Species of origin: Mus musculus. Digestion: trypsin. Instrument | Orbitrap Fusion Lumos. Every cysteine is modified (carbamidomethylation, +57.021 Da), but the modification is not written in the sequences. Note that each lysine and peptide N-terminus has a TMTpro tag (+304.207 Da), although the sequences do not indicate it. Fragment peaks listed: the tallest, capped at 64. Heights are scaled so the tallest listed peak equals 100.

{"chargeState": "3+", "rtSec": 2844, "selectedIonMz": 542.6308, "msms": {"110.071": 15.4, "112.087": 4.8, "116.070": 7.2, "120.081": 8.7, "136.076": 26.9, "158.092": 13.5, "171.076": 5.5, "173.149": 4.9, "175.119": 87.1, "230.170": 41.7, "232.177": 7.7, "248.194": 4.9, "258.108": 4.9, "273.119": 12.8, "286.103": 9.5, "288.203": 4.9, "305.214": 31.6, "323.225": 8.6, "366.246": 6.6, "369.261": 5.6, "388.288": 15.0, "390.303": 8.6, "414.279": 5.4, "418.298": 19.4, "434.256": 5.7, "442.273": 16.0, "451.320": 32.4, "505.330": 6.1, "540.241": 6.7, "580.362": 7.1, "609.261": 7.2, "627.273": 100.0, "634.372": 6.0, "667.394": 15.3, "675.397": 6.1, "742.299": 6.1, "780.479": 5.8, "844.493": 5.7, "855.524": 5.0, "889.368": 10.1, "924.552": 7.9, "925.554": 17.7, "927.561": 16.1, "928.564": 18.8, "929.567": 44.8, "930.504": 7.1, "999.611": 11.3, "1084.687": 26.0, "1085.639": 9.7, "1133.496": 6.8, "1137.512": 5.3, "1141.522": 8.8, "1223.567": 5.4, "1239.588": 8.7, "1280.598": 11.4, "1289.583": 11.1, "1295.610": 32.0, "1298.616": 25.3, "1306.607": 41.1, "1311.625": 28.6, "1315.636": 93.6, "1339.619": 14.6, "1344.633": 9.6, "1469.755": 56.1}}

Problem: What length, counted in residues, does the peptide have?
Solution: Residue count: 8.

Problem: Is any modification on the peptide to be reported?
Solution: No, none.

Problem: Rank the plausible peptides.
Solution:
#1 KFDSSYDR - almost certain

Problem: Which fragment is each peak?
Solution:
112.09 → imm(R-17)
120.08 → imm(F)
136.08 → imm(Y)
158.09 → y1-17
175.12 → y1
273.12 → y2-17
305.21 → whole tag
369.26 → b1^2+
540.24 → y4
609.26 → y5-18
627.27 → y5
742.30 → y6
889.37 → y7
999.61 → b3

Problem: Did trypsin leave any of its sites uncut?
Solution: Missed after K1; count 1.

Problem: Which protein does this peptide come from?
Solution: Peptidyl-prolyl cis-trans isomerase FKBP9 (Fkbp9, Q9Z247), residues 70 to 77; the same sequence is also encoded elsewhere (other genes: 1).